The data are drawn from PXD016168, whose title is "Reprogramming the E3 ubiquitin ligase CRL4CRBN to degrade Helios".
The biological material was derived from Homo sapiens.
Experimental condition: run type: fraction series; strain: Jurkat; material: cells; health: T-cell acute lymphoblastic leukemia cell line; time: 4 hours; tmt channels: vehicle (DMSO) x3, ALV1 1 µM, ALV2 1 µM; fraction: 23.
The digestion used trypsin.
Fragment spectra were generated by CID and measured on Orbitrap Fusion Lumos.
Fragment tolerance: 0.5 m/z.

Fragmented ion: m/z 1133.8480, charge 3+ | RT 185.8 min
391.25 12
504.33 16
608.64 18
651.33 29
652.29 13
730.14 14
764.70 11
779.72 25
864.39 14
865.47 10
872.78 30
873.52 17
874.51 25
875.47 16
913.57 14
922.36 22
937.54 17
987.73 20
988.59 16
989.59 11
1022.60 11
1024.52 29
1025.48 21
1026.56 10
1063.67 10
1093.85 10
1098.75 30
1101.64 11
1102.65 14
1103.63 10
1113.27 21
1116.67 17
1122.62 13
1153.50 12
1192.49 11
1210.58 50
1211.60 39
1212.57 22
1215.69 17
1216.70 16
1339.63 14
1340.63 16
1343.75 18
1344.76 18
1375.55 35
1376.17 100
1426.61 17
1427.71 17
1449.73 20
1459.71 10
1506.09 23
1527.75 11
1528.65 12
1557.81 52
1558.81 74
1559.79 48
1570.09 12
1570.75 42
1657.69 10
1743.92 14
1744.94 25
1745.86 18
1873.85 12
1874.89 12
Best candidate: (+229.16)-WC(+57.02)QGINNLQDVWETSEGEC(+57.02)NVM(+15.99)LESR (confidence 99%)
Modified residues: a TMT 6/10/11-plex tag on the N-terminus, carbamidomethylation on C2, carbamidomethylation on C19 and oxidation on M22
Formula: C139[13C]4H220N39[15N]O50S3
Backbone bonds with an ion: 17 of 25
Protein: Pre-mRNA-processing-splicing factor 8 (PRPF8, Q6P2Q9)
Protein positions: 955-980
Taxon: Homo sapiens
Ion assignments: 391.25 -> y3 | 504.33 -> y4 | 651.33 -> y5 | 652.29 -> y5 isotope | 764.70 -> y13(2+) | 864.39 -> y7 | 872.78 -> b12(2+) | 874.51 -> b5 | 875.47 -> b5 isotope | 922.36 -> y15(2+) | 987.73 -> b14(2+) | 1024.52 -> y8 | 1025.48 -> y8 isotope | 1102.65 -> b7 | 1103.63 -> b7 isotope | 1153.50 -> y9 | 1192.49 -> y10-H2O | 1210.58 -> y10 | 1211.60 -> y10 isotope | 1215.69 -> b8 | 1216.70 -> b8 isotope | 1339.63 -> y11 | 1343.75 -> b9 | 1344.76 -> b9 isotope | 1375.55 -> b21(2+) | 1426.61 -> y12 | 1427.71 -> y12 isotope | 1527.75 -> y13 | 1528.65 -> y13 isotope | 1557.81 -> b11 | 1570.09 -> b24(2+) | 1743.92 -> b12